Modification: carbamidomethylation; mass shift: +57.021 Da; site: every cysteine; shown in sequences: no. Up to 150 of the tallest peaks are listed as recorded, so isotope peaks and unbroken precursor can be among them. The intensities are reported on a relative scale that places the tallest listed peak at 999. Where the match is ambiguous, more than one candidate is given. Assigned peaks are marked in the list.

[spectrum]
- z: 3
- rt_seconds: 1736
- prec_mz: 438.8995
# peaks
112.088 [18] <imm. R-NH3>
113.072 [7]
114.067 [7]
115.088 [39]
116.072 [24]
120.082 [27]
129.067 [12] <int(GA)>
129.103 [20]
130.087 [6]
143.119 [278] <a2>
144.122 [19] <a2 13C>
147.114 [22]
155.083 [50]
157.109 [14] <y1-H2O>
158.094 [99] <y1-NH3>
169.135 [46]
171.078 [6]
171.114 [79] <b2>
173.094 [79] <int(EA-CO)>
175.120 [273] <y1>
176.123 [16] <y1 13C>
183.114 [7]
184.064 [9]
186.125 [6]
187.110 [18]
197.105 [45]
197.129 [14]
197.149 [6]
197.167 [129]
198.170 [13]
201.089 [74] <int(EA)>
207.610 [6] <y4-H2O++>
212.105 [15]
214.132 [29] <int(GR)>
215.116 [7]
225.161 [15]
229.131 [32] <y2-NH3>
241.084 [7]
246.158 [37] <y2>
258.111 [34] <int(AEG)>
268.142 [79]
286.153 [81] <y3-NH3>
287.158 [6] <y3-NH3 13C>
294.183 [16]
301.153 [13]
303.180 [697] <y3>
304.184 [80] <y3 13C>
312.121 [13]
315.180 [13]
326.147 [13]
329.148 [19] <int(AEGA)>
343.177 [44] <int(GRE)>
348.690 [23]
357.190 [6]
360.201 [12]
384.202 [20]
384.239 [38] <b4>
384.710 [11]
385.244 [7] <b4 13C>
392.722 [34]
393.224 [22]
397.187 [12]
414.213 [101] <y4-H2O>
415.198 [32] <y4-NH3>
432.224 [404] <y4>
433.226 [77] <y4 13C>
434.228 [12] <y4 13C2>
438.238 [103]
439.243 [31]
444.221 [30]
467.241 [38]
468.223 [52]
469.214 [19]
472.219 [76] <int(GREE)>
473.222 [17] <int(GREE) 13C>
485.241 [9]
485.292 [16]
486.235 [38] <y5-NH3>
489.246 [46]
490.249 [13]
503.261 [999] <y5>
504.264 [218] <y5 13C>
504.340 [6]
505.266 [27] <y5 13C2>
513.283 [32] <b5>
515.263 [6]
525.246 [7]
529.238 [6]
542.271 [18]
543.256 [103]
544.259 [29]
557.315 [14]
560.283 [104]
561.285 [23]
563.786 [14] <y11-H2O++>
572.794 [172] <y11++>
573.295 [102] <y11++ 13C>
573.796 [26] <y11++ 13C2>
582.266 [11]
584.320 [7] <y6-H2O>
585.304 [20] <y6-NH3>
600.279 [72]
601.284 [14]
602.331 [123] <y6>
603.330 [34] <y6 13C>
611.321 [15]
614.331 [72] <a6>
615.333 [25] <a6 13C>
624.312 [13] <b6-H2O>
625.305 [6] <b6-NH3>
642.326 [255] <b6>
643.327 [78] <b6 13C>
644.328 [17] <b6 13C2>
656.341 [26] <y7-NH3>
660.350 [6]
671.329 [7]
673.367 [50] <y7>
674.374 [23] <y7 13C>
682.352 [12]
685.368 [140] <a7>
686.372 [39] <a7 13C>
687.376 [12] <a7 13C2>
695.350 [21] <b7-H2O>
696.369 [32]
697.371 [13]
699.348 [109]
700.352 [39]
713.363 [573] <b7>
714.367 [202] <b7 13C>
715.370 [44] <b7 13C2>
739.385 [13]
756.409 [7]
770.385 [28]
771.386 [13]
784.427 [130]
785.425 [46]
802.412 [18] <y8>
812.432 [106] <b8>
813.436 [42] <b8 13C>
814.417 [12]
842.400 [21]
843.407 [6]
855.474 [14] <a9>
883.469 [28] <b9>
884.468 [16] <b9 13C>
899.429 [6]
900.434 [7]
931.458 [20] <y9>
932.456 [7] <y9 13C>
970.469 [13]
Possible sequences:
#1 GLGREEAVAEGAR, very strong, 99%
Elemental formula: C53H91N19O20 | Calculated mass: 1313.6688 Da | Precursor error: +6.0 ppm | Matched intensity: 75% | Backbone bonds with an ion: 10 of 12 | Taxon: Homo sapiens | Observed mass: 1313.677 Da | Stretches of unproven order: G1-L2, G3-R4

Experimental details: The analysed material came from Homo sapiens. Fragmentation was carried out by HCD.